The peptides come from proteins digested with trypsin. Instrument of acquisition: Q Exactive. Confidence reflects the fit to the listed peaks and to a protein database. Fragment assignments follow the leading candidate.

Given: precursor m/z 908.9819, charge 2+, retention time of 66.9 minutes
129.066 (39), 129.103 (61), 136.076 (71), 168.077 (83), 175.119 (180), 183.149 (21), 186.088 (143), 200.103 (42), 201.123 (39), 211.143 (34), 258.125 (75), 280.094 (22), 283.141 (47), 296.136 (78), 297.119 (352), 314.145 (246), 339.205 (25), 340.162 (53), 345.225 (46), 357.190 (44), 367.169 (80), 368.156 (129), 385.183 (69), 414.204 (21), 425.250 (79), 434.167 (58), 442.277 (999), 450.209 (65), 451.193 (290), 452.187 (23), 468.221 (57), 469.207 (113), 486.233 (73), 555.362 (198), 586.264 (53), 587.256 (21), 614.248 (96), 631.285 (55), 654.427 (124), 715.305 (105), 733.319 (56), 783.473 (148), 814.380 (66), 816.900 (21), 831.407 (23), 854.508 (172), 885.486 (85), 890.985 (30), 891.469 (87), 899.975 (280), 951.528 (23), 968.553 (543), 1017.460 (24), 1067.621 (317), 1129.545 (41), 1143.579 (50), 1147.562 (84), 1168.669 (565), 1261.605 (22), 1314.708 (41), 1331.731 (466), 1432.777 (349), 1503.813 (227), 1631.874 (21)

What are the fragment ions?
m/z 136.076: Imm-Y
m/z 168.077: b2-H2O
m/z 175.119: y1
m/z 183.149: int IP-CO
m/z 186.088: b2
m/z 200.103: int QA
m/z 201.123: int TV
m/z 211.143: int IP
m/z 296.136: b3-H2O
m/z 297.119: b3-NH3
m/z 314.145: b3
m/z 345.225: y3
m/z 357.190: a4
m/z 367.169: b4-H2O
m/z 368.156: b4-NH3
m/z 385.183: b4
m/z 425.250: y4-NH3
m/z 442.277: y4
m/z 468.221: b5-H2O
m/z 469.207: b5-NH3
m/z 486.233: b5
m/z 555.362: y5
m/z 631.285: b6-H2O
m/z 654.427: y6
m/z 733.319: b7-NH3
m/z 783.473: y7
m/z 831.407: b8-H2O
m/z 854.508: y8
m/z 899.975: p-H2O²⁺
m/z 951.528: y9-NH3
m/z 968.553: y9
m/z 1017.460: b10-NH3
m/z 1067.621: y10
m/z 1168.669: y11
m/z 1314.708: y12-NH3
m/z 1331.731: y12
m/z 1432.777: y13
m/z 1503.813: y14
m/z 1631.874: y15

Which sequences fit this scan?
QGQATYTVNAEVIPGLR [99%]

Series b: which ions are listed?
b2, b3, b4 and b5.

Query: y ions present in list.
y1, y3, y4, y5, y6, y7, y8, y9, y10, y11, y12, y13, y14 and y15.